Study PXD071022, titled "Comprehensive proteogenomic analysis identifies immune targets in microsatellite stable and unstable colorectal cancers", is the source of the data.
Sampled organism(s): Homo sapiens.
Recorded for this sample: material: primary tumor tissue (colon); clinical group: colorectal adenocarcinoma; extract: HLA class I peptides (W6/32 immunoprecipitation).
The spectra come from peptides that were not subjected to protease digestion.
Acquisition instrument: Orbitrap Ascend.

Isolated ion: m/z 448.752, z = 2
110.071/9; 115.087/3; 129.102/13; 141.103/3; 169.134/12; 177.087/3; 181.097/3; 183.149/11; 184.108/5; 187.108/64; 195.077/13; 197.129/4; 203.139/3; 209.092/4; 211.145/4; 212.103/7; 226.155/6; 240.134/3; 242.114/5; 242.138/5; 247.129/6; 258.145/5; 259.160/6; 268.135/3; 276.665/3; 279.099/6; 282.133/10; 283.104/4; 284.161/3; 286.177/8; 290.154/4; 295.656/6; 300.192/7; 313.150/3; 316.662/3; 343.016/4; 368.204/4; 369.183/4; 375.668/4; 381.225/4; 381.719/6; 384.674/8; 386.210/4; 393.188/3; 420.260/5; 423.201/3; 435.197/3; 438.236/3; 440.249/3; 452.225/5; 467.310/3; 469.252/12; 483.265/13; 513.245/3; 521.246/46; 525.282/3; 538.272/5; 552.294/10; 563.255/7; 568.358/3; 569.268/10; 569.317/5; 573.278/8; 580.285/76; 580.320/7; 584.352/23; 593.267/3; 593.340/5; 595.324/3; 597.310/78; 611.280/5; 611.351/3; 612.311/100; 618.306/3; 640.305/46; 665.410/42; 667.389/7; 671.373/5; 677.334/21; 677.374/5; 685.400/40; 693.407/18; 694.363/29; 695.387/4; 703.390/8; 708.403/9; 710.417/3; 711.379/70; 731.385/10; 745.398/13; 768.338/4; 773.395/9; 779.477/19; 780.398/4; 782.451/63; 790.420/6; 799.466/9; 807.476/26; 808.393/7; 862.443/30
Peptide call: NPTRQPLA - 0.99
Modifications: none | Share of listed intensity explained: 35% | Backbone bonds with an ion: 6 of 7 | Order not fixed by the main ion series: L7-A8
Assignments: 203.139 y2, 300.192 y3, 584.352 y5, 685.400 y6, 782.451 y7, 212.103 b2, 313.150 b3, 469.252 b4, 597.310 b5, 694.363 b6, 667.389 y6-H2O, 195.077 b2-NH3, 452.225 b4-NH3, 580.285 b5-NH3, 290.154 b5-H2O++, 677.334 b6-NH3, 790.420 b7-NH3, 184.108 a2, 569.317 a5, 483.265 internal PTRQ, 580.320 internal PTRQP, 693.407 internal PTRQPL